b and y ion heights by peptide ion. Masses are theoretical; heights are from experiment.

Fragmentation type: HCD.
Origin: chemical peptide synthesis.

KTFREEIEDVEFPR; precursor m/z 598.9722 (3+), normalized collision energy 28
- 175.119 4 <y1>
- 230.150 3 <b2>
- 272.172 11 <y2>
- 324.179 4 <y5++>
- 331.685 2 <b5++>
- 381.693 1 <y6++>
- 396.206 10 <b6++>
- 419.240 29 <y3>
- 446.214 2 <y7++>
- 452.748 18 <b7++>
- 502.756 1 <y8++>
- 517.269 23 <b8++>
- 533.319 1 <b4>
- 548.283 52 <y4>
- 567.277 2 <y9++>
- 574.783 46 <b9++>
- 624.317 18 <b10++>
- 647.351 29 <y5>
- 688.838 8 <b11++>
- 709.849 3 <y11++>
- 762.372 36 <b12++>
- 762.378 36 <y6>
- 783.383 32 <y12++>
- 791.405 7 <b6>
- 833.907 100 <y13++>
- 891.421 20 <y7>
- 904.489 5 <b7>
- 1004.505 3 <y8>
- 1033.531 3 <b8>
- 1148.558 4 <b9>

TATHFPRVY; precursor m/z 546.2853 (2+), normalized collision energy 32
- 173.092 22 <b2>
- 182.081 4 <y1>
- 274.140 4 <b3>
- 281.150 1 <y2>
- 406.214 8 <b7++>
- 409.719 58 <y6++>
- 411.199 13 <b4>
- 437.251 4 <y3>
- 455.748 5 <b8++>
- 460.243 36 <y7++>
- 495.761 10 <y8++>
- 534.303 89 <y4>
- 558.267 8 <b5>
- 681.372 100 <y5>
- 811.421 1 <b7>
- 818.431 37 <y6>
- 919.478 24 <y7>
- 990.516 2 <y8>

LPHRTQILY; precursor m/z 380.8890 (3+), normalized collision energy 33
- 182.081 93 <y1>
- 211.144 14 <b2>
- 295.165 4 <y2>
- 303.180 3 <b5++>
- 348.203 3 <b3>
- 367.209 100 <b6++>
- 423.751 15 <b7++>
- 504.304 3 <b4>
- 605.352 7 <b5>
- 637.356 11 <y5>
- 733.410 88 <b6>
- 846.494 21 <b7>